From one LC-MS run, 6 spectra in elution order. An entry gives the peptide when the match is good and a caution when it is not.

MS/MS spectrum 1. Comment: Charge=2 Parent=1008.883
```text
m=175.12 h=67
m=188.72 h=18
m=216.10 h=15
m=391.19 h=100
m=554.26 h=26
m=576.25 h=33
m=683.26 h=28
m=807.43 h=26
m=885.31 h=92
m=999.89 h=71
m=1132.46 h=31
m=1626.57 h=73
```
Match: GSSVSQDSDSEGHSEDSER and a sodium ion in place of a proton (+21.982 Da), position not fixed by the fragments, low
Identified fragments: 175.12 -> y1+ +R, 391.19 -> y3+ +SE, 683.26 -> b7+, 885.31 -> b9+ +SD, 1626.57 -> b16+, 999.89 -> precursor-H2O++, 216.10 -> int(SQ)

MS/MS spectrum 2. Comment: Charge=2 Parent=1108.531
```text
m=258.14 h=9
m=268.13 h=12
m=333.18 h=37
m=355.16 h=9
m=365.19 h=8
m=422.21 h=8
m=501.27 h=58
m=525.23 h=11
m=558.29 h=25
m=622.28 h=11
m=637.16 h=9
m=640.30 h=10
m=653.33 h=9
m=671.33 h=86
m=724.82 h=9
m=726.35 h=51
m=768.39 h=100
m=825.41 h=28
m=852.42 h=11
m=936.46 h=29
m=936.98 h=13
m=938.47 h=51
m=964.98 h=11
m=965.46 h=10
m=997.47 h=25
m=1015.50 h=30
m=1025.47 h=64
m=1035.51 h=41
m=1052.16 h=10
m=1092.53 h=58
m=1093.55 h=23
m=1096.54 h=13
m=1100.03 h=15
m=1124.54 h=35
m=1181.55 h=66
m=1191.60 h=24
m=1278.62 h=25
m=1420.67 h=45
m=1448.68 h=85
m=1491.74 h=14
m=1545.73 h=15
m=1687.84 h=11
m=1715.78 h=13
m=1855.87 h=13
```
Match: GETGPAGRP[Oxidation]GEVGPP[Oxidation]GPP[Oxidation]GPAGEK, medium
Identified fragments: 333.18 -> y3+ +GEK, 501.27 -> y5+ +PA, 558.29 -> y6+ +G, 671.33 -> y7+ +P[Oxidation], 768.39 -> y8+ +P, 825.41 -> y9+ +G, 938.47 -> y10+ +P[Oxidation], 1035.51 -> y11+ +P, 1092.53 -> y12+ +G, 1191.60 -> y13+ +V, 852.42 -> y18++, 936.46 -> y20++ +PA, 964.98 -> y21++ +G, 1015.50 -> y22++ +T, 726.35 -> b8+, 1025.47 -> b11+ +P[Oxidation]GE, 1124.54 -> b12+ +V, 1181.55 -> b13+ +G, 1278.62 -> b14+ +P, 1448.68 -> b16+ +P[Oxidation]G, 1545.73 -> b17+ +P, 1715.78 -> b19+ +P[Oxidation]G, 258.14 -> y2-H2O+, 653.33 -> y7-H2O+, 997.47 -> a11+, 1096.54 -> a12+, 1100.03 -> precursor-NH3++, 268.13 -> int(GPP[Oxidation]), 355.16 -> int(PAGE), 525.23 -> int(P[Oxidation]GPAGE)

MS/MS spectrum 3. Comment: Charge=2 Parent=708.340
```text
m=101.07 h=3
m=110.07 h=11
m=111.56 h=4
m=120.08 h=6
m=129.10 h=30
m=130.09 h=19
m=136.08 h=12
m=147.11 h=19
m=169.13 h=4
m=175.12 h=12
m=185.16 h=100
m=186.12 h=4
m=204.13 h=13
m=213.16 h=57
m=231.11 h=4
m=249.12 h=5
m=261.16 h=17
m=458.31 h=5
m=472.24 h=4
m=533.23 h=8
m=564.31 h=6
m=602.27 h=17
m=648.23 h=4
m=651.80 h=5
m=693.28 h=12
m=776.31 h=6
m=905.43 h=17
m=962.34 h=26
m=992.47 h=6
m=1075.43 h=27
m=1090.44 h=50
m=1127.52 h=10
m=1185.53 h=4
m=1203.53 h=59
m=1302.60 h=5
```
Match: IVLGQEQDSYGGK with a sodium ion in place of a proton (+21.982 Da); the site is not settled, fairly high
Identified fragments: 147.11 -> y1+ +K, 204.13 -> y2+ +G, 261.16 -> y3+ +G, 776.31 -> y7+, 1090.44 -> y10+ +GQE, 1203.53 -> y11+ +L, 602.27 -> y11++, 1302.60 -> y12+ +V, 651.80 -> y12++, 213.16 -> b2+ +IV, 992.47 -> b9+, 129.10 -> y1-H2O+, 130.09 -> y1-NH3+, 186.12 -> y2-H2O+, 185.16 -> a2+, 101.07 -> Q immonium, 136.08 -> Y immonium

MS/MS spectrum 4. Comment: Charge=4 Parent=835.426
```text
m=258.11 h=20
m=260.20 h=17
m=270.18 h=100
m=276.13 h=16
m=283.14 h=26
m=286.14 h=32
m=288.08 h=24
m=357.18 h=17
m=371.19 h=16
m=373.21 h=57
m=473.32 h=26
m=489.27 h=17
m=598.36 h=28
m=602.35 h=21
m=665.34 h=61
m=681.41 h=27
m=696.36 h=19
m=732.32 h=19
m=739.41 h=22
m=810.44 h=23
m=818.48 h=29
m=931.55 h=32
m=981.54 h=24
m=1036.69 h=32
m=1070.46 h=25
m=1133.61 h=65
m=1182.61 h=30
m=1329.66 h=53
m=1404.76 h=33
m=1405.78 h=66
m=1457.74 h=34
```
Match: VADALTNAVAHVDDM[Oxidation]PNALSALSDLHAHK[Carbamidomethyl]LR, very low or VADALTNAVAHVDDMP[Oxidation]NALSALSDLHAHK[Carbamidomethyl]LR, very low
Identified fragments (top candidate): 473.32 -> y3+ +K[Carbamidomethyl]LR, 681.41 -> y5+ +AH, 818.48 -> y6+ +H, 931.55 -> y7+ +L, 1133.61 -> y9+ +SD, 1404.76 -> y12+ +SAL, 286.14 -> b3+ +VAD, 357.18 -> b4+ +A, 1329.66 -> b26++, 258.11 -> int(ADA), 283.14 -> int(PNA), 371.19 -> int(ADAL)

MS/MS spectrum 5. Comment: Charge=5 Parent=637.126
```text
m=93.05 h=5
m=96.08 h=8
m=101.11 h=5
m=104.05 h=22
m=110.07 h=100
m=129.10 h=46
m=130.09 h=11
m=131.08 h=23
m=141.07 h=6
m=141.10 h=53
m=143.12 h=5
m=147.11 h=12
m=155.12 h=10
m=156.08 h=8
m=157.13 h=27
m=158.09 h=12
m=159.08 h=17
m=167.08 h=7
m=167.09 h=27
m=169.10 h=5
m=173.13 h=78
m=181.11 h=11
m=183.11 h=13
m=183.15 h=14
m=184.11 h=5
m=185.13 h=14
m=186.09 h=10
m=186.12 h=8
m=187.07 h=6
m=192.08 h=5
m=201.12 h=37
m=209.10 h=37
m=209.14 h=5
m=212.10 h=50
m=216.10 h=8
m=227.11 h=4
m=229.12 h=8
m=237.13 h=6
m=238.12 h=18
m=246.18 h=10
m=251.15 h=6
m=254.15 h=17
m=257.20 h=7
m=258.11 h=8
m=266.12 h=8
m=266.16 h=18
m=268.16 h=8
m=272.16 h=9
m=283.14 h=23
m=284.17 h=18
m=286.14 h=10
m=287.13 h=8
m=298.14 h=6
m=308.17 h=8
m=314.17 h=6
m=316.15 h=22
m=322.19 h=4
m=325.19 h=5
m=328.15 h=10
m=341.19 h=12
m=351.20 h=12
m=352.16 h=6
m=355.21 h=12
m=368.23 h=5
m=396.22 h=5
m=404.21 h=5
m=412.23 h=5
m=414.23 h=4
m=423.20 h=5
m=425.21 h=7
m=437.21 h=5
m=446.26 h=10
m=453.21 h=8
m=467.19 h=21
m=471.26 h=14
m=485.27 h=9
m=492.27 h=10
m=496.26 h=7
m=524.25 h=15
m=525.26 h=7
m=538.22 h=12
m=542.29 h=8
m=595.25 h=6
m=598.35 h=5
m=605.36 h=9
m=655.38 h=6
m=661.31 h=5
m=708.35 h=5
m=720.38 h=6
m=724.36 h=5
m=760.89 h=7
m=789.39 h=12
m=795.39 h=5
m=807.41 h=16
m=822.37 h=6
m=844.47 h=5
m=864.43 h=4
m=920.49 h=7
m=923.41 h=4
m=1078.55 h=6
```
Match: K[Carbamidomethyl]VADALTNAVAHVDDMPNALSALSDLHAHK, very low or [Carbamidomethyl]-KVADALTNAVAHVDDMPNALSALSDLHAHK, very low
Identified fragments (top candidate): 147.11 -> y1+ +K, 284.17 -> y2+ +H, 355.21 -> y3+ +A, 492.27 -> y4+ +H, 605.36 -> y5+ +L, 720.38 -> y6+ +D, 807.41 -> y7+ +S, 404.21 -> y7++, 920.49 -> y8+ +L, 1078.55 -> y10+ +SA, 471.26 -> b4+, 542.29 -> b5+ +A, 655.38 -> b6+ +L, 789.39 -> b15++, 129.10 -> y1-H2O+, 130.09 -> y1-NH3+, 266.16 -> y2-H2O+, 268.16 -> b2-NH3+, 525.26 -> b5-NH3+, 257.20 -> a2+, 254.15 -> int(ALS-H2O), 258.11 -> int(ADA), 272.16 -> int(ALS), 283.14 -> int(PNA), 286.14 -> int(VAD), 287.13 -> int(TNA), 298.14 -> int(LSD-H2O), 308.17 -> int(VAH), 316.15 -> int(LSD), 322.19 -> int(LHA), 352.16 -> int(HVD), 396.22 -> int(PNAL), 423.20 -> int(AHVD), 453.21 -> int(SDLH), 467.19 -> int(HVDD), 101.11 -> K immonium, 104.05 -> M immonium, 110.07 -> H immonium

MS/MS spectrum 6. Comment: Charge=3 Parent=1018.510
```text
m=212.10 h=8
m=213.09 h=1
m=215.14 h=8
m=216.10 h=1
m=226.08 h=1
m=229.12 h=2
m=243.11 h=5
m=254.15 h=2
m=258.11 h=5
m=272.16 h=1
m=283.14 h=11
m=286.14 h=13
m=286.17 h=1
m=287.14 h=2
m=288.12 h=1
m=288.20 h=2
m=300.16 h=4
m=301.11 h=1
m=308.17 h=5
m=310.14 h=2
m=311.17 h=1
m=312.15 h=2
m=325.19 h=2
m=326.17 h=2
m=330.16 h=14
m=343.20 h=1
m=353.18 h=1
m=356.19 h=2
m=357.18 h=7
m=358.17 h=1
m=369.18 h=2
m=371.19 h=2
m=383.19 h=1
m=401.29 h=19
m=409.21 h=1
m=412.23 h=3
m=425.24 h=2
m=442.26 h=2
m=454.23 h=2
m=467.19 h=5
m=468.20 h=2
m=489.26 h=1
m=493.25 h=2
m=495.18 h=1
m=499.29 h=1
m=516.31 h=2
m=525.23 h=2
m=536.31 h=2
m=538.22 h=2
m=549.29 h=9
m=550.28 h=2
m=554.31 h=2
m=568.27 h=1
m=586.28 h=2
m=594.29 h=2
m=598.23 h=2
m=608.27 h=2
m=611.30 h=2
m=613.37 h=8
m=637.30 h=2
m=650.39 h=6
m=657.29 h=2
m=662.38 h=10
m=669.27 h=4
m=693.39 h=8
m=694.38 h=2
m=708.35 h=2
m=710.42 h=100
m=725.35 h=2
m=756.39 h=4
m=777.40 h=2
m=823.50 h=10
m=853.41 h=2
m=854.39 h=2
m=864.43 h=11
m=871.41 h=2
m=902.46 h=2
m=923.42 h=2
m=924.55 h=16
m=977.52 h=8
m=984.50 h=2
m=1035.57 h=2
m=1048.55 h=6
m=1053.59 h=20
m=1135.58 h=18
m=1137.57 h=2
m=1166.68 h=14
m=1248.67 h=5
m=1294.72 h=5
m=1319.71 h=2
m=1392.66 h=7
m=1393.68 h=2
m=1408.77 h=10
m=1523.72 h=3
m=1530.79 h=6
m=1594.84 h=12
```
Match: VADALTNAVAHVDDMPNALSALSDLHAH[Carbamidomethyl]K, low or VADALTNAVAHVDDMPNALSALSDLHAHK[Carbamidomethyl], very low or VADALTNAVAHVDDMPNALSALSDLH[Carbamidomethyl]AHK, very low
Identified fragments (top candidate): 412.23 -> y3+ +AH[Carbamidomethyl]K, 549.29 -> y4+ +H, 662.38 -> y5+ +L, 777.40 -> y6+ +D, 864.43 -> y7+ +S, 977.52 -> y8+ +L, 489.26 -> y8++, 1048.55 -> y9+ +A, 1135.58 -> y10+ +S, 1248.67 -> y11+ +L, 1319.71 -> y12+ +A, 1530.79 -> y14+ +PN, 286.14 -> b3+ +VAD, 357.18 -> b4+ +A, 756.39 -> b8+, 1392.66 -> b14+, 1523.72 -> b15+ +M, 258.11 -> int(ADA), 283.14 -> int(PNA), 300.16 -> int(DAL), 308.17 -> int(VAH), 343.20 -> int(ALSA), 356.19 -> int(NAVA), 371.19 -> int(ADAL), 467.19 -> int(HVDD)

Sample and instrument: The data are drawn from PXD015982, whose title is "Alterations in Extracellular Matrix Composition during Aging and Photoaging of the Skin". In terms of species, the sample is from Homo sapiens. The study examines how intrinsic aging and photoaging change the proteomic composition of the human dermal extracellular matrix. Skin from six donors in two groups (likely young and aged) was sampled at the hip, the inner arm (sun-protected) and the forearm (sun-exposed). Each sample was split into sequential cellular, soluble ECM and insoluble ECM fractions, which were analysed separately. Sample details: material: skin, forearm (sun-exposed); extract: cellular fraction (NaCl/CHAPS). The enzyme used for digestion was trypsin. Acquisition was done on LTQ Orbitrap Velos.